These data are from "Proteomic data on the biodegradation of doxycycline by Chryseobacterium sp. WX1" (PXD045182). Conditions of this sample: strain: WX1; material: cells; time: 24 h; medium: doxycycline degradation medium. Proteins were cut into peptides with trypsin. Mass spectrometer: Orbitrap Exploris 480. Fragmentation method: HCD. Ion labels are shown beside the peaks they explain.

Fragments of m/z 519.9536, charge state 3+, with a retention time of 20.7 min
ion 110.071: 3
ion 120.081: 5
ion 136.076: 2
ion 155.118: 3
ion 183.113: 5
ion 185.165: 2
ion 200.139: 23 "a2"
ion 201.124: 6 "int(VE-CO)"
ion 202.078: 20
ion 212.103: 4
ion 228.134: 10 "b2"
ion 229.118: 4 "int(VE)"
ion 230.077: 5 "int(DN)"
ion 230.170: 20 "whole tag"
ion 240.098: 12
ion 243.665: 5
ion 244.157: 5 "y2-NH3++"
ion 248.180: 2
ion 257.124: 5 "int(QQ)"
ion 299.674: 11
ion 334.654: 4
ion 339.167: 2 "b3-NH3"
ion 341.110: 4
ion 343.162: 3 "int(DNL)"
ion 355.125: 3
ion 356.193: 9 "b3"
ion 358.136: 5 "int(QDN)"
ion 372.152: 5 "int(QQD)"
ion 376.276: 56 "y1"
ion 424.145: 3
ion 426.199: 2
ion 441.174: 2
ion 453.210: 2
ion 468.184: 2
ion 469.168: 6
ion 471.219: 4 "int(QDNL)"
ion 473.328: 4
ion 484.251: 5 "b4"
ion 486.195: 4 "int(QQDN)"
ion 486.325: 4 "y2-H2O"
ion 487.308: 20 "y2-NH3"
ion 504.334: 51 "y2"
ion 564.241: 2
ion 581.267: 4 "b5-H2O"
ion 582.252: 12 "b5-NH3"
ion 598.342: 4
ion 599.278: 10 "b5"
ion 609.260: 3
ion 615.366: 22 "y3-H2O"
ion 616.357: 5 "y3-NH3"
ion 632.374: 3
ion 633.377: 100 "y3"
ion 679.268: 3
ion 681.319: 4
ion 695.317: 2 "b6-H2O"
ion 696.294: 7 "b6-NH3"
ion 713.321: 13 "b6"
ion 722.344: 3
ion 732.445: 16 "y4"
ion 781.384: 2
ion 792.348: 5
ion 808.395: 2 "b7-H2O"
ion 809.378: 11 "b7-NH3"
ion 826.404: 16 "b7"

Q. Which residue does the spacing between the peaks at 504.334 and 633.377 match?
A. Delta = 129.043; match: glutamate (E) (residue mass 129.043).

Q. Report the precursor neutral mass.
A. Mass (neutral) 1556.839 Da, computed as (m/z − 1.00728) × 3.

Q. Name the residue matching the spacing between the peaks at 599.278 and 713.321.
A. The interval measures 114.043 and matches asparagine (N), residue mass 114.043.

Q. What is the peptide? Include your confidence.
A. NLQQDNLVEQK(+229.16)
Confidence: very high
Runners-up: none

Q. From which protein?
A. PglZ domain-containing protein (EG352_10265, A0A4U8VKE5, Chryseobacterium indologenes), residues 117 to 127; the same sequence is also encoded elsewhere (other genes: 3).

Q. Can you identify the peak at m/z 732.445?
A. The ion at m/z 732.445 is y4, corresponding to the last 4 residues (VEQK), charge 1+.

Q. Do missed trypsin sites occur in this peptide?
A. None.

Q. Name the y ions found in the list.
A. y1, y2, y3 and y4.